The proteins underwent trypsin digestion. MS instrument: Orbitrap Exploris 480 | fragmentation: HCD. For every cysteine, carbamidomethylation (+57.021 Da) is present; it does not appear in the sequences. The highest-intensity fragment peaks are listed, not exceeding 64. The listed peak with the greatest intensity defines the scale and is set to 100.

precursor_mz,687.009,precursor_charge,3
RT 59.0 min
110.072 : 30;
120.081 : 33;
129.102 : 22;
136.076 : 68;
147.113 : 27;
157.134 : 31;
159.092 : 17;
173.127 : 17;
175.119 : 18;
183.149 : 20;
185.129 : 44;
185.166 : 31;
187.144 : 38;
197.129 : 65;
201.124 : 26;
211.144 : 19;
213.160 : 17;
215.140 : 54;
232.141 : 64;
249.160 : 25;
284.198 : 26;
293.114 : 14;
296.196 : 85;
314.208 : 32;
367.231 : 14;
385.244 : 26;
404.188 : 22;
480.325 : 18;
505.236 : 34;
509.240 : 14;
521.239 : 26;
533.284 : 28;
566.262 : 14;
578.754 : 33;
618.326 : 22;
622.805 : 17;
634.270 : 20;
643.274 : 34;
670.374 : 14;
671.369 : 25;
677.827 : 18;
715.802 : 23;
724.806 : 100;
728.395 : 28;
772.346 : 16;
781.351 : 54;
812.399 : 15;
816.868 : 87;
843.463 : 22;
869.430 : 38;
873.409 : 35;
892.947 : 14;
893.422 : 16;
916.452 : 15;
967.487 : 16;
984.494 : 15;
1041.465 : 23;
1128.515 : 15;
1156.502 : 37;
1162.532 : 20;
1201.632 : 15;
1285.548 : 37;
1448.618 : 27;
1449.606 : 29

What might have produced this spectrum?
ITVIAIYEDGDGGHLTGN[+0.9840]GR
Reliability: 99%

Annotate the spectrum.
175.119 -> y_1 | 232.141 -> y_2 | 404.188 -> y_4 | 505.236 -> y_5 | 618.326 -> y_6 | 812.399 -> y_8 | 869.430 -> y_9 | 1041.465 -> y_11 | 521.239 -> y_11^2 | 1156.502 -> y_12 | 578.754 -> y_12^2 | 1285.548 -> y_13 | 643.274 -> y_13^2 | 1448.618 -> y_14 | 724.806 -> y_14^2 | 781.351 -> y_15^2 | 816.868 -> y_16^2 | 873.409 -> y_17^2 | 215.140 -> b_2 | 314.208 -> b_3 | 634.270 -> y_13-18^2 | 715.802 -> y_14-18^2 | 772.346 -> y_15-18^2 | 197.129 -> b_2-18 | 296.196 -> b_3-18 | 480.325 -> b_5-18 | 187.144 -> a_2 | 157.134 -> int. IA-28 | 173.127 -> int. TV-28 | 185.129 -> int. IA | 185.166 -> int. VI-28 | 201.124 -> int. TV | 213.160 -> int. VI | 284.198 -> int. VIA | 293.114 -> int. YE | 385.244 -> int. TVIA | 110.072 -> imm H | 136.076 -> imm Y

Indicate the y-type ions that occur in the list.
y1, y2, y4, y5, y6, y8, y9, y11, y12, y13, y14, y15, y16 and y17.

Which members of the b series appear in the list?
b2 and b3.

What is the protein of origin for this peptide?
Collagen alpha-1(XII) chain (Col12a1, Q60847), residues 2095 to 2114.

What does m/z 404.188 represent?
Identity of m/z 404.188: y_4 - the last 4 residues (GNGR), charge 1+.